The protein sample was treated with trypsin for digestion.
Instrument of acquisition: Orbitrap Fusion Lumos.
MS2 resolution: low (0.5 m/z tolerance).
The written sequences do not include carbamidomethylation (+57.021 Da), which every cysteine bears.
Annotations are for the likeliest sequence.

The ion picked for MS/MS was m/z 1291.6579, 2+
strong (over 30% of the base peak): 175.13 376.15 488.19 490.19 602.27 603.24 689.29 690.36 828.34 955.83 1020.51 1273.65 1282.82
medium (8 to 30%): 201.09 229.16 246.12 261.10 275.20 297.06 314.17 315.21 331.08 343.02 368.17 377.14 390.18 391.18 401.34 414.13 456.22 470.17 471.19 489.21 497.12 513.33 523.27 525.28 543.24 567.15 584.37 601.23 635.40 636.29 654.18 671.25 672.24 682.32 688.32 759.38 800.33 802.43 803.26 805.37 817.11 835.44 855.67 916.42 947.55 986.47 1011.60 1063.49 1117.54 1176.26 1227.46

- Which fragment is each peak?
  175.13: y(1), 246.12: y(2), 488.19: y(5), 601.23: y(6), 688.32: y(7), 759.38: y(8), 986.47: y(10), 1117.54: y(11), 955.83: y(20) 2+, 1020.51: y(21) 2+, 315.21: b(3), 414.13: b(4), 543.24: b(5), 828.34: b(7), 470.17: y(5)-H2O, 297.06: b(3)-H2O, 525.28: b(5)-H2O, 800.33: a(7), 1282.82: precursor-H2O 2+

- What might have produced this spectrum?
  VNTVEERPGGAANVAMNIASLGANAR
Match confidence: secure, 99%